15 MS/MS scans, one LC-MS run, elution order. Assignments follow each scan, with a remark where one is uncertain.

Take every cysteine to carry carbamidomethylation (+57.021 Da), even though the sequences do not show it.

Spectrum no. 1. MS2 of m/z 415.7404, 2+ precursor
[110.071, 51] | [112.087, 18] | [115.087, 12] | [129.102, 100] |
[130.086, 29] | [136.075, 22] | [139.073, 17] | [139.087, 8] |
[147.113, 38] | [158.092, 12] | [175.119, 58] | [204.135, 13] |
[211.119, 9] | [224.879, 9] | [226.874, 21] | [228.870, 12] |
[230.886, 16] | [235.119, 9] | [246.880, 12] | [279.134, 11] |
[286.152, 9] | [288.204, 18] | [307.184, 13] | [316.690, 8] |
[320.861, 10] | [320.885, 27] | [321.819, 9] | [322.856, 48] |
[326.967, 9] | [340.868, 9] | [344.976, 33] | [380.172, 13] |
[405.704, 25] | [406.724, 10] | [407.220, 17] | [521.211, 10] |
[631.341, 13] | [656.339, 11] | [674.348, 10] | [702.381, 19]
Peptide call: KADGLAAGK (prob. 99%)
Mods: none; Taxon: Dehalobacter restrictus
Assignments:
y1-H2O: 129.102
y1-NH3: 130.086
y1: 147.113
y2: 204.135
precursor-NH3++: 407.220
y7: 631.341
y8: 702.381

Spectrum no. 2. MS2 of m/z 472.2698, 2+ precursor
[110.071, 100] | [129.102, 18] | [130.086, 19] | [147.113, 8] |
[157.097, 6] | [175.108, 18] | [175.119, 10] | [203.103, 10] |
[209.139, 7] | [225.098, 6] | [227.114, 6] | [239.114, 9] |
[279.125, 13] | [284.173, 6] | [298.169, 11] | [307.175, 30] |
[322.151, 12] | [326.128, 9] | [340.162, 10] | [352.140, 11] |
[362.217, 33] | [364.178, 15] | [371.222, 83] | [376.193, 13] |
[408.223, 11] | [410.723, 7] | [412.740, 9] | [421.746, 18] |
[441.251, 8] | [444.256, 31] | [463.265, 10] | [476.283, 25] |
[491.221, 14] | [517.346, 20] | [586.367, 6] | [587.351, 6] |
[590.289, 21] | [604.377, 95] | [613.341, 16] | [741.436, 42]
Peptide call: TTHSTIRK (prob. 99%)
Mods: none; Taxon: Dehalobacter restrictus
Assignments:
imm H: 110.071
y1-H2O: 129.102
y1-NH3: 130.086
y1: 147.113
a2: 175.108
b2: 203.103
int(HS): 225.098
int(TH): 239.114
b3-H2O: 322.151
b3: 340.162
y6-H2O++: 362.217
y6++: 371.222
y7-H2O++: 412.740
y7++: 421.746
precursor-H2O++: 463.265
y4: 517.346
y5-H2O: 586.367
y5-NH3: 587.351
y5: 604.377
y6: 741.436

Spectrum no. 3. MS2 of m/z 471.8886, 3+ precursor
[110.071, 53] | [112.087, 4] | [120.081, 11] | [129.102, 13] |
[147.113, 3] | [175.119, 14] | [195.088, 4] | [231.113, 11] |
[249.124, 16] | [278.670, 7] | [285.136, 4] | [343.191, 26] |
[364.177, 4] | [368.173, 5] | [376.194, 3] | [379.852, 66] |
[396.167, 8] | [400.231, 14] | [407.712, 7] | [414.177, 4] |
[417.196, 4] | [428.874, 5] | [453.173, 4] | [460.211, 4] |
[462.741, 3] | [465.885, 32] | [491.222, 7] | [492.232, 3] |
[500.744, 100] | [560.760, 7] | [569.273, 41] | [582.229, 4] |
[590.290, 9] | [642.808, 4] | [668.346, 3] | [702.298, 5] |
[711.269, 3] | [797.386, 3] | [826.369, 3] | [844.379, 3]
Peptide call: EFHGEEERPQR (prob. 99%)
Mods: none; Taxon: Dehalobacter restrictus
Assignments:
imm H: 110.071
imm R-NH3: 112.087
imm F: 120.081
y1: 175.119
int(HG): 195.088
a2: 249.124
y4++: 278.670
int(FH): 285.136
y5++: 343.191
y9+++: 379.852
b3-H2O: 396.167
y3: 400.231
y6++: 407.712
b3: 414.177
y10+++: 428.874
int(HGEE): 453.173
precursor-H2O+++: 465.885
y8-NH3++: 492.232
y8++: 500.744
y9-NH3++: 560.760
y9++: 569.273
b5-H2O: 582.229
y10++: 642.808
y5-NH3: 668.346
b6-H2O: 711.269
y6-NH3: 797.386

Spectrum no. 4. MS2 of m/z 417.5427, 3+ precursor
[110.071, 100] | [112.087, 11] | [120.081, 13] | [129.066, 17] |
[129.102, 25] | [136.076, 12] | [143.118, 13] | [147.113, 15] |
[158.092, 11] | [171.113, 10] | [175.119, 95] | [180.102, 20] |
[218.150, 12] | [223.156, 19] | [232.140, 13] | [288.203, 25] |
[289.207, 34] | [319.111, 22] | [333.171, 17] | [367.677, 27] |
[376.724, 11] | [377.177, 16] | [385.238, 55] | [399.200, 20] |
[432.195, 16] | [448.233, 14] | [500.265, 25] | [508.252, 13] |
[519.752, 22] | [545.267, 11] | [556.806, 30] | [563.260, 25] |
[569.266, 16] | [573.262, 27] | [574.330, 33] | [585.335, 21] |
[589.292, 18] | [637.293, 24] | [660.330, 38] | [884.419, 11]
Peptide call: ASREELN[Deamidated]AMAR isolated at M+2 (prob. 90%)
Mods: deamidation on N7; Taxon: Dehalobacter restrictus
Assignments:
imm R-NH3: 112.087
b3++: 158.092
y1: 175.119
y4: 448.233
a5: 545.267
y5: 563.260
b5: 573.262

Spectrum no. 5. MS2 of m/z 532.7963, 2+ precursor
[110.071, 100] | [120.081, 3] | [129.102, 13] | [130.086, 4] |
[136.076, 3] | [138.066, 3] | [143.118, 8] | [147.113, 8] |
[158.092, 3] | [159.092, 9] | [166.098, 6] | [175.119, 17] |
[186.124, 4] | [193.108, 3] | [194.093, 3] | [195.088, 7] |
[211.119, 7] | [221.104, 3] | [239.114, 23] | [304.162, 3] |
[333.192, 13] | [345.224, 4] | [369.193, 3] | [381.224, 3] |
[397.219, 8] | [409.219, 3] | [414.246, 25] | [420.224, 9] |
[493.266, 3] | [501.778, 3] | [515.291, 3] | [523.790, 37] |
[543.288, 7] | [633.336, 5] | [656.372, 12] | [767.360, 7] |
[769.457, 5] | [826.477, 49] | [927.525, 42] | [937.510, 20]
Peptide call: HTGLLEPAAR (prob. 99%)
Mods: none; Taxon: Dehalobacter restrictus
Assignments:
imm H: 110.071
y1-NH3: 158.092
y1: 175.119
a2: 211.119
b2-H2O: 221.104
b2: 239.114
a4: 381.224
y4-NH3: 397.219
b4: 409.219
y4: 414.246
precursor-H2O++: 523.790
y5: 543.288
b6-H2O: 633.336
y6: 656.372
y7: 769.457
y8: 826.477
y9: 927.525

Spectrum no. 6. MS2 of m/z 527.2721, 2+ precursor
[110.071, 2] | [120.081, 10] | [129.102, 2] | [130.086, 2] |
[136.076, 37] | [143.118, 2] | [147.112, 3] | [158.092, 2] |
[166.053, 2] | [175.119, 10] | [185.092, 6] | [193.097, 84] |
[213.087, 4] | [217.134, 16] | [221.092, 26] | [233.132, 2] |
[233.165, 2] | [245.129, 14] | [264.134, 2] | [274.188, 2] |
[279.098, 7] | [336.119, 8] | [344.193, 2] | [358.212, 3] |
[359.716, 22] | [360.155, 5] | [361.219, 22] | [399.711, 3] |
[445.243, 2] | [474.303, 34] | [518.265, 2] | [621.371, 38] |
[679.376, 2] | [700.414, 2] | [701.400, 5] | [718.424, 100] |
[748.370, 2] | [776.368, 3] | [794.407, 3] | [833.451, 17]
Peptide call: GYDPFISVR (prob. 99%)
Mods: none; Taxon: Dehalobacter restrictus
Assignments:
imm F: 120.081
imm Y: 136.076
y1-NH3: 158.092
y1: 175.119
int(DP-CO): 185.092
a2: 193.097
int(DP): 213.087
int(PF-CO): 217.134
b2: 221.092
int(PF): 245.129
y2: 274.188
int(YD): 279.098
b3: 336.119
y3-NH3: 344.193
int(PFI): 358.212
y6++: 359.716
int(DPF): 360.155
y3: 361.219
int(PFIS): 445.243
y4: 474.303
precursor-H2O++: 518.265
y5: 621.371
y6-H2O: 700.414
y6-NH3: 701.400
y6: 718.424
y7: 833.451

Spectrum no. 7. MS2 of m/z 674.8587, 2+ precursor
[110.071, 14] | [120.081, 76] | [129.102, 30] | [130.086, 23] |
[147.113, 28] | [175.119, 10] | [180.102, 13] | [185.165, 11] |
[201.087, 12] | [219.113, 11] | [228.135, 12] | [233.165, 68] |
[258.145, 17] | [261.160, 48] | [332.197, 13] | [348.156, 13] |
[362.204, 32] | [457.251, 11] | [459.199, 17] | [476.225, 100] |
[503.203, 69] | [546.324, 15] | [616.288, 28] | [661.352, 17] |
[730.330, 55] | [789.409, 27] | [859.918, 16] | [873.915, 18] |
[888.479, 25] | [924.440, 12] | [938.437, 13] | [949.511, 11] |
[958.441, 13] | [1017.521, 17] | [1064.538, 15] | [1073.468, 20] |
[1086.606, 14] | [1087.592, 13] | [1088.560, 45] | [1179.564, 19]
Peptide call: IFAEVQN[Deamidated]AITGGK (prob. 98%)
Mods: deamidation on N7; Taxon: Dehalobacter restrictus
Assignments:
imm F: 120.081
y1-H2O: 129.102
y1-NH3: 130.086
y1: 147.113
int(AE): 201.087
int(FA): 219.113
int(VQ): 228.135
a2: 233.165
b2: 261.160
b3: 332.197
int(FAE): 348.156
y4: 362.204
y6: 546.324
y7: 661.352
y8: 789.409
y9: 888.479
y10: 1017.521
b10: 1088.560

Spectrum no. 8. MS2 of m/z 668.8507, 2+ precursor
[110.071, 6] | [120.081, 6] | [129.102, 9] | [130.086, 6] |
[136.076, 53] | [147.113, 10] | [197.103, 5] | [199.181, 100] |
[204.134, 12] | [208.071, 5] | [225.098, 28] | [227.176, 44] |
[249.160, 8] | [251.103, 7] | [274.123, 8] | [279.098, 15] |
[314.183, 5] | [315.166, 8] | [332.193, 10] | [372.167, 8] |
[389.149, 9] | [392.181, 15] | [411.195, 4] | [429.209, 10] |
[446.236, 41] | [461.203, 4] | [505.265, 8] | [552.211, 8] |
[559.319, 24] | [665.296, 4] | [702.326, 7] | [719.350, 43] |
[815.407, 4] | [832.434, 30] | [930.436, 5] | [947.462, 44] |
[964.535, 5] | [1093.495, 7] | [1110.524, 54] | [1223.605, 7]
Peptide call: SHFFTVVEELK isolated at M+1 (prob. 95%)
Mods: none; Taxon: Dehalobacter restrictus
Assignments:
imm H: 110.071
imm F: 120.081
y1-H2O: 129.102
y1-NH3: 130.086
y1: 147.113
a2: 197.103
b2: 225.098
b3: 372.167
b6: 719.350
b8: 947.462
y8: 964.535

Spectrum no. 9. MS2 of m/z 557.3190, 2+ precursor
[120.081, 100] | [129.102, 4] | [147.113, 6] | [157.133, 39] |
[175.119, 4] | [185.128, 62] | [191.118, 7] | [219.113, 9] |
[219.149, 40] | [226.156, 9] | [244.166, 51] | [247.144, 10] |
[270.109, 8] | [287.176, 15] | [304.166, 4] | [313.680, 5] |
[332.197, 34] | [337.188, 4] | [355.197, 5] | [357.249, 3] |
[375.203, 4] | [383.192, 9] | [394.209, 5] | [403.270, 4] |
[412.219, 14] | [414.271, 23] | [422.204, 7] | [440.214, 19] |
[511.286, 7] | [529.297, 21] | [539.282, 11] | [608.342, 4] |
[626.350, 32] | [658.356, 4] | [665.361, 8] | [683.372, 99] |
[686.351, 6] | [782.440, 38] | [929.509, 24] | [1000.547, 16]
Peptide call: IAFVGPN[Deamidated]GLPK (prob. 99%)
Mods: deamidation on N7; Taxon: Dehalobacter restrictus
Assignments:
imm F: 120.081
y1-H2O: 129.102
y1: 147.113
a2: 157.133
b2: 185.128
int(AF-CO): 191.118
int(AF): 219.113
int(FV-CO): 219.149
y2-H2O: 226.156
y2: 244.166
int(FV): 247.144
int(GPN[Deamidated]): 270.109
int(FVG): 304.166
y6++: 313.680
b3: 332.197
y3: 357.249
int(AFVG): 375.203
int(PN[Deamidated]GL): 383.192
y4: 414.271
y5: 529.297
y6: 626.350
y7: 683.372
y8: 782.440
y9: 929.509
y10: 1000.547

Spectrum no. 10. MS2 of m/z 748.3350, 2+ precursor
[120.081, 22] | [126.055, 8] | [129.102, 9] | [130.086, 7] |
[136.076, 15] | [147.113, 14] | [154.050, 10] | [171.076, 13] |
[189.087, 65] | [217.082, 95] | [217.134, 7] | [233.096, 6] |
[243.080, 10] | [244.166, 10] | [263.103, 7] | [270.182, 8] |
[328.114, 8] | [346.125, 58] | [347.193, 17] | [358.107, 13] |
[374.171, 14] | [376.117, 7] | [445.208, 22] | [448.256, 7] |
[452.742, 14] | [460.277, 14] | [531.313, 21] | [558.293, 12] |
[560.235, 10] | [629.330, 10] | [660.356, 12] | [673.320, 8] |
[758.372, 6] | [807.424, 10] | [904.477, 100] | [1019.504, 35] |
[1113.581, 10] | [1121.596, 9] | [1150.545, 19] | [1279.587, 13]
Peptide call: SEEMDPFEALAEK (prob. 99%)
Mods: none; Taxon: Dehalobacter restrictus
Assignments:
imm F: 120.081
y1-H2O: 129.102
y1-NH3: 130.086
y1: 147.113
a2: 189.087
b2: 217.082
b3-H2O: 328.114
b3: 346.125
y3: 347.193
int(EMD-H2O): 358.107
int(PFE): 374.171
int(EMD): 376.117
int(PFEA): 445.208
y8++: 452.742
y4: 460.277
y5: 531.313
int(PFEAL): 558.293
int(PFEALA): 629.330
y6: 660.356
y7: 807.424
y8: 904.477
y9: 1019.504
y10: 1150.545
y11: 1279.587

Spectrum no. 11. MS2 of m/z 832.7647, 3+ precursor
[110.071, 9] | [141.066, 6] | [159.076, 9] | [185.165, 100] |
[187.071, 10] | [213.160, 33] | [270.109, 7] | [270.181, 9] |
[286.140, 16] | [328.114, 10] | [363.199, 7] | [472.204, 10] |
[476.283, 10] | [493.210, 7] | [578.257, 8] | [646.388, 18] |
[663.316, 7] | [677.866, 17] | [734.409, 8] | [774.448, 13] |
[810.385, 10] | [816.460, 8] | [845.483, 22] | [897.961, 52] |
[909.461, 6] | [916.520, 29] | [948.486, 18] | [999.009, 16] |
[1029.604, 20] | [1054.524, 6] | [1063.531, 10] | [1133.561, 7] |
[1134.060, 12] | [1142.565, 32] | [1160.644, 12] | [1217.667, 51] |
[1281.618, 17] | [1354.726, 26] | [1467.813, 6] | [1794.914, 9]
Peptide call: LVGTETTPDDIHGMLAAQGILTSR (prob. 99%)
Mods: none; Taxon: Dehalobacter restrictus
Assignments:
imm H: 110.071
int(GT-H2O): 141.066
int(GT): 159.076
a2: 185.165
b2: 213.160
b3: 270.181
int(PDD): 328.114
y3: 363.199
y4: 476.283
int(PDDIH): 578.257
y6: 646.388
y13++: 677.866
y14++: 734.409
y7: 774.448
y8: 845.483
y17++: 897.961
y9: 916.520
y18++: 948.486
y19++: 999.009
y10: 1029.604
y20-H2O++: 1054.524
y20++: 1063.531
y22-H2O++: 1133.561
y22-NH3++: 1134.060
b11: 1142.565
y11: 1160.644
y12: 1217.667
y13: 1354.726
y14: 1467.813
y17: 1794.914

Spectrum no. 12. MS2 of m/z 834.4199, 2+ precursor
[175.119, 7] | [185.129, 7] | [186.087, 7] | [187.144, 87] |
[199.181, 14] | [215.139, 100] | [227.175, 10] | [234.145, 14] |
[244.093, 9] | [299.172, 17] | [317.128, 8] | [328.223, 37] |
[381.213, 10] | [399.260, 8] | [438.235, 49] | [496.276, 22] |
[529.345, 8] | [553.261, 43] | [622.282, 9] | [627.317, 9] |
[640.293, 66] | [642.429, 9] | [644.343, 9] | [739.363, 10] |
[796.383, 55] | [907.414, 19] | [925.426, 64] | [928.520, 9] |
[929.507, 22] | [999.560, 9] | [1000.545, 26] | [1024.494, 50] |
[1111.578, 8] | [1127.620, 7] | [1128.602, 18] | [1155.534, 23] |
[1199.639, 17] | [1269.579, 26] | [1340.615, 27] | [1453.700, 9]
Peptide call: TLLANMVEGVSN[Deamidated]GFSK (prob. 99%)
Mods: deamidation on N12; Taxon: Dehalobacter restrictus
Assignments:
int(LA): 185.129
int(AN): 186.087
a2: 187.144
int(LL-CO): 199.181
b2: 215.139
int(LL): 227.175
y2: 234.145
int(LAN): 299.172
int(ANM): 317.128
b3: 328.223
y3: 381.213
b4: 399.260
y4: 438.235
b5-NH3: 496.276
y5: 553.261
y6-H2O: 622.282
b6-NH3: 627.317
y6: 640.293
b6: 644.343
y7: 739.363
y8: 796.383
y9-H2O: 907.414
y9: 925.426
y10: 1024.494
y11: 1155.534
y12: 1269.579
y13: 1340.615
y14: 1453.700

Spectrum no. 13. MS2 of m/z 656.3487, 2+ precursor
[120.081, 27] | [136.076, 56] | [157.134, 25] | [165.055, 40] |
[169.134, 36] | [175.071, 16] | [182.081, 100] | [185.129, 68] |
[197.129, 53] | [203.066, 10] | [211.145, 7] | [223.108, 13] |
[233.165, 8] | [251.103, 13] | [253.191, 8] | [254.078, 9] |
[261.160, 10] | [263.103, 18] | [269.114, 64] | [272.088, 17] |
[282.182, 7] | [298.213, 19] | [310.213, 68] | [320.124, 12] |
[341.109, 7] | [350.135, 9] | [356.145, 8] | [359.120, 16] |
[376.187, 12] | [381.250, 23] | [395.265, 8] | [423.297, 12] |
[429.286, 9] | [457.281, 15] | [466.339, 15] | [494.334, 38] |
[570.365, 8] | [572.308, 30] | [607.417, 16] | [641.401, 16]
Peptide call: LALPVLFDSSSY (prob. 99%)
Mods: none; Taxon: Dehalobacter restrictus
Assignments:
imm F: 120.081
imm Y: 136.076
a2: 157.134
int(PV-CO): 169.134
int(SS): 175.071
y1: 182.081
b2: 185.129
int(PV): 197.129
int(DS): 203.066
int(LP): 211.145
int(LF-CO): 233.165
y2-H2O: 251.103
int(LF): 261.160
int(FD): 263.103
y2: 269.114
int(ALP): 282.182
b3: 298.213
int(LPV): 310.213
int(FDS): 350.135
y3: 356.145
int(LFD): 376.187
int(ALPV): 381.250
b4: 395.265
int(LPVL): 423.297
int(PVLF): 457.281
a5: 466.339
b5: 494.334
int(PVLFD): 572.308
b6: 607.417

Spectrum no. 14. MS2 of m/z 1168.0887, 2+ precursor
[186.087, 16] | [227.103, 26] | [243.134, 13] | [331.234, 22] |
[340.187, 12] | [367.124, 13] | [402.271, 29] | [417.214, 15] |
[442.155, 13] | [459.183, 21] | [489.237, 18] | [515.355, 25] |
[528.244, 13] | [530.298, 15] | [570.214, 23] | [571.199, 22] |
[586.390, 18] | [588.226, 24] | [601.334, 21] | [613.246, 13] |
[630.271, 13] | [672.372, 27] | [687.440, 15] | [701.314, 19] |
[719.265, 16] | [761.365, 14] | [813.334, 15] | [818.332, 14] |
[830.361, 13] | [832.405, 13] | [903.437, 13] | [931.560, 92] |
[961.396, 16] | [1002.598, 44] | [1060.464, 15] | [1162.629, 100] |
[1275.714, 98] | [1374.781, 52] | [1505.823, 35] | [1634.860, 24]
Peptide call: LEN[Deamidated]GTNAEMVICAPFTALAALK (prob. 90%); LENGTN[Deamidated]AEMVICAPFTALAALK (prob. 5%)
The doubt is over which residue is modified.
Mods: deamidation on N3; Taxon: Dehalobacter restrictus
Assignments (best match):
int(NA): 186.087
b2: 243.134
y3: 331.234
y4: 402.271
int(APFT): 417.214
y5: 515.355
int(PFTAL): 530.298
y6: 586.390
int(PFTALA): 601.334
b6-NH3: 613.246
b6: 630.271
y7: 687.440
b7: 701.314
b8-NH3: 813.334
y9: 931.560
b9: 961.396
y10: 1002.598
b10: 1060.464
y11: 1162.629
y12: 1275.714
y13: 1374.781
y14: 1505.823
y15: 1634.860

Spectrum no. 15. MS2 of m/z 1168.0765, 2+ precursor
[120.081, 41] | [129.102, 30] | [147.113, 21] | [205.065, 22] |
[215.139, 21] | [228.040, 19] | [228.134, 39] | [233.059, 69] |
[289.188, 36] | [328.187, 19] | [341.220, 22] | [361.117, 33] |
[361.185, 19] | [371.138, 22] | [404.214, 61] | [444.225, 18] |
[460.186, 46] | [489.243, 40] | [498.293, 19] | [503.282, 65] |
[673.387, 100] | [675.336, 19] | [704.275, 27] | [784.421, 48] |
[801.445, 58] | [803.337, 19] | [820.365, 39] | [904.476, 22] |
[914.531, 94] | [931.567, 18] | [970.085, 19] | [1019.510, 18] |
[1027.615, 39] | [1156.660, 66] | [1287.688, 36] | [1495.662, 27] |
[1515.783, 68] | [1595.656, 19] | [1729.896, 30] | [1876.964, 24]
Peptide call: no reliable match

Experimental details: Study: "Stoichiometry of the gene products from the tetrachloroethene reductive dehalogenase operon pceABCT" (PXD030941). The biological material was derived from Dehalobacter restrictus. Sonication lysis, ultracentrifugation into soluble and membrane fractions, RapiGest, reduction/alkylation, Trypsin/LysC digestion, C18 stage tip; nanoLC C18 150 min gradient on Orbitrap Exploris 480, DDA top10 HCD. Protease: trypsin. Acquisition: HCD on Orbitrap Exploris 480.